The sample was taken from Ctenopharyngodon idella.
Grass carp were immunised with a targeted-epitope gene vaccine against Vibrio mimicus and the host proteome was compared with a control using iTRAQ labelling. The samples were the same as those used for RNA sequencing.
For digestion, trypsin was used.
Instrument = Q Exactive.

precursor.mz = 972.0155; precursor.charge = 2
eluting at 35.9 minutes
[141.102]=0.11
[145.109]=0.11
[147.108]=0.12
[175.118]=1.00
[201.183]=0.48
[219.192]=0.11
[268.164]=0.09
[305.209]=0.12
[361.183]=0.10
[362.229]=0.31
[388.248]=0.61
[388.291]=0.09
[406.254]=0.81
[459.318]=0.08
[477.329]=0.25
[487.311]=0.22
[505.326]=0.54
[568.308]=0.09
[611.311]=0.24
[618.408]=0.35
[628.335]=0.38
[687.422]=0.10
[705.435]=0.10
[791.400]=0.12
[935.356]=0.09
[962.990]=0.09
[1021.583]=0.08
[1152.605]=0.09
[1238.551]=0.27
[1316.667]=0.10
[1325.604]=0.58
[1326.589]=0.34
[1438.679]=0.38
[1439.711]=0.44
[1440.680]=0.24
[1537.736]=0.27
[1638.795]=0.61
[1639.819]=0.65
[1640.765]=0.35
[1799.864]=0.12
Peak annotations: 175.118 y1 | 406.254 b1 | 1325.604 y13 | 505.326 b2 | 628.335 y6 | 1438.679 y14 | 618.408 b3 | 1238.551 y12 | 1537.736 y15 | 477.329 a2 | 611.311 y6-17 | 487.311 b2-18 | 305.209 tag ion | 791.400 y7 | 687.422 b4-18 | 361.183 y3 | 705.435 b4 | 962.990 parent-18(2+) | 1152.605 b9 | 268.164 int PGI | 1021.583 b8
Top candidate: (+304.21)-TVLSGGTTMYPGIADR
Estimated confidence: 99%
Not ruled out: n/a
Modified residues: an iTRAQ 8-plex tag on the N-terminus | Calculated monoisotopic mass: 1942.0137 Da | Precursor error: +1.4 ppm | Explained intensity: 55% | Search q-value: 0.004